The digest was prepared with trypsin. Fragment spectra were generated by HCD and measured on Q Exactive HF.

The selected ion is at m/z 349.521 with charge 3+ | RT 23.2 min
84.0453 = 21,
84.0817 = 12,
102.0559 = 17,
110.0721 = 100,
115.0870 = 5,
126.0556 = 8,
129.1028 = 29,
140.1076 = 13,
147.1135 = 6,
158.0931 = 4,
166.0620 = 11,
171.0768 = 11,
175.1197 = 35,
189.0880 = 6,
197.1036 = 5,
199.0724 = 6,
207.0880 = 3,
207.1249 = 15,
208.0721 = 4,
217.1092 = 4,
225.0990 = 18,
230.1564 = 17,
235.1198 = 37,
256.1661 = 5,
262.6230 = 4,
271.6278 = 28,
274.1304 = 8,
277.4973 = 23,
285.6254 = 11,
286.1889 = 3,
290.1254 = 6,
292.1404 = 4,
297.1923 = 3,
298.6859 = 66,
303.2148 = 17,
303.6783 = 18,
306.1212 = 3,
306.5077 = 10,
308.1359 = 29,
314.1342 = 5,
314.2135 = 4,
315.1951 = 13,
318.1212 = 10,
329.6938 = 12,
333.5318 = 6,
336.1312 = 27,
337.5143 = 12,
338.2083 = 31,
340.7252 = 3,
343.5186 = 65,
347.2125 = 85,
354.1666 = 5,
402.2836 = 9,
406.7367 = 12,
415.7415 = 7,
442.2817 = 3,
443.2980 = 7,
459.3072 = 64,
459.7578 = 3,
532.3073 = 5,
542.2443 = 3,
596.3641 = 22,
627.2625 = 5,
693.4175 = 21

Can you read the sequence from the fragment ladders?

For precursor m/z 349.521 and charge 3+: neutral mass 1045.541 Da.

y ladder as read from the C-terminus, with water plus a proton (19.018) as the base:
y1 175.1197: +156.1019 = R
y2 303.2148: +128.0951 = K
y3 402.2836: +99.0688 = V
y4 459.3072: +57.0236 = G
y5 596.3641: +137.0569 = H
y6 693.4175: +97.0534 = P
Delta mass, final y ion to intact peptide (MH+): 353.13 = residues left unassigned

Putting the steps together: [353.13]PHGVKR. This is not a full sequence.

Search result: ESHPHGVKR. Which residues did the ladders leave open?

- ESH: calculated 353.134, observed 353.13
Whole peptide: calculated 1045.542 Da, measured 1045.541.

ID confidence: 99%
What each peak is: 110.07 imm. H, 347.21 y6++, 298.69 y5++, 343.52 p-H2O+++, 459.31 y4+, 235.12 internal HP, 175.12 y1+, 336.13 b3-H2O+, 277.50 y7+++, 596.36 y5+, 84.05 imm. E-H2O, 693.42 y6+, 225.10 internal SH, 102.06 a1+, 303.21 y2+, 230.16 y4++, 207.12 internal HP-CO, 84.08 imm. K-NH3, 285.63 b5-H2O++, 306.51 y8+++, 402.28 y3+, 415.74 y7++, 199.07 b2-H2O+, 189.09 a2+, 197.10 internal SH-CO, 314.13 b6-H2O++, 627.26 b6-H2O+, 158.09 y1-NH3+, 292.14 internal PHG, 207.09 internal SH-H2O, 442.28 y4-NH3+, 286.19 y2-NH3+